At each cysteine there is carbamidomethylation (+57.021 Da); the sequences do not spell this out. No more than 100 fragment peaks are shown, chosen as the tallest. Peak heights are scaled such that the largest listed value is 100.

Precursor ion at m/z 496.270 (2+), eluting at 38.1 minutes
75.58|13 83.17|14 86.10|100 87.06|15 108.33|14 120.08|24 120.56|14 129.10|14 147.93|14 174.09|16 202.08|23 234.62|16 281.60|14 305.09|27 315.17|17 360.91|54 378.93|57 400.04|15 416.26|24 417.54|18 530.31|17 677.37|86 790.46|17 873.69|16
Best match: NSLFNLAGR [firm]
Modifications: none; Intensity explained: 53%; Bond coverage: 4 of 8; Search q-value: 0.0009; Protein's organism: Sordaria macrospora; Observed mass: 990.525 Da; Order taken from the database: N1-S2, L6-R9
Annotation: 86.10 -> immonium L/I; 87.06 -> a1; 120.08 -> immonium F; 174.09 -> a2; 202.08 -> b2; 315.17 -> b3; 416.26 -> y4; 530.31 -> y5; 677.37 -> y6; 790.46 -> y7

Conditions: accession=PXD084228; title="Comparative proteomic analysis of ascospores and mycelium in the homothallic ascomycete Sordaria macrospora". Material from Sordaria macrospora was analysed. Recorded for this sample: genotype: wild type; medium: SWG medium. Digestion protease: trypsin. These are HCD spectra acquired on Q Exactive HF.